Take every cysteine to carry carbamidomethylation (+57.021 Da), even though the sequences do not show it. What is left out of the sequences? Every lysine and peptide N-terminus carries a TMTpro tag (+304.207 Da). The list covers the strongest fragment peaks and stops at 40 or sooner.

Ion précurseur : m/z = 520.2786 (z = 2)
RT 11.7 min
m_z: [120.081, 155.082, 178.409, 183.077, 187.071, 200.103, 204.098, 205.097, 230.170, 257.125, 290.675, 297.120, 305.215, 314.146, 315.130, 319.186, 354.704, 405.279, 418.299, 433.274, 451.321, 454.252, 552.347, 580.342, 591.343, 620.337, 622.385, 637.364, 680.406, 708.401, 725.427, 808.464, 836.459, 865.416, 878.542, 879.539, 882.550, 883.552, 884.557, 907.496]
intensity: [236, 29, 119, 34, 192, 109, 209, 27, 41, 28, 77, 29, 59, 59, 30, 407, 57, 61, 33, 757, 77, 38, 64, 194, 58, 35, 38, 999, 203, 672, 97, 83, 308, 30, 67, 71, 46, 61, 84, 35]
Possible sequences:
1) QFGAQAN [0.99]
Chemical formula: C39[13C]7H71N11[15N]2O14
Theoretical neutral mass: 1038.5419 Da
Precursor error: +0.7 ppm
Intensity explained: 75%
Bonds covered: 6 of 6
Protein's organism: Homo sapiens
Observed mass: 1038.543 Da
Stretches of unproven order: none
Fragment annotation: 637.364 (b3), 433.274 (b1), 708.401 (b4), 836.459 (b5), 120.081 (imm F), 204.098 (y2), 680.406 (a4), 580.342 (b2), 187.071 (y2-NH3), 200.103 (internal-AQ), 808.464 (a5), 552.347 (a2), 405.279 (a1), 305.215 (tag ion), 314.146 (y3-H2O), 907.496 (b6), 620.337 (b3-NH3), 315.130 (y3-NH3), 257.125 (internal-GAQ), 205.097 (internal-FG)

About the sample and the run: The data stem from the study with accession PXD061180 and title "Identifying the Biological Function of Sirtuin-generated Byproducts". The sample analysed here came from Homo sapiens. The sample: strain: HCT116; material: cell lysate; extract: soluble fraction after 48-58 °C heat gradient; multiplexed treatments: water control, O-acetyl-ADP-ribose, ADP-ribose, nicotinamide, NAD, AMP (1 mM each). enzyme=trypsin. Precursors were fragmented using HCD; instrument: Orbitrap Fusion Lumos.